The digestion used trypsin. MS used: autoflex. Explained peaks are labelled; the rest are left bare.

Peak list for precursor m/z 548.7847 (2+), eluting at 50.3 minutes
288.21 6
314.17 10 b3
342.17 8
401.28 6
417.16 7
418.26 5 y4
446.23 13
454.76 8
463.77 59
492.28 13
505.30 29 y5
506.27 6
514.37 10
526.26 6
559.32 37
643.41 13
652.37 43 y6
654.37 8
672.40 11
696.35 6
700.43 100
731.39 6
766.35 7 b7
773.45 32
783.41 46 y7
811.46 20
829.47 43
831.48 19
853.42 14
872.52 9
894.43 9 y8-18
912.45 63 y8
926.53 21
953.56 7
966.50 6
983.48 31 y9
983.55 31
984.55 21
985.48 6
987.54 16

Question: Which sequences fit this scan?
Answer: {"LAEMFSSLAK": 0.99}

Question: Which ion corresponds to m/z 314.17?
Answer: Identity of m/z 314.17: b3 - the first 3 residues (LAE), charge 1+.

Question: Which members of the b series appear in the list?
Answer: b3 and b7.

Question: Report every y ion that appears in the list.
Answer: y4, y5, y6, y7, y8 and y9.

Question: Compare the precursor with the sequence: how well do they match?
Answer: That is an error of -7.8 ppm, since the calculated m/z is 548.7890.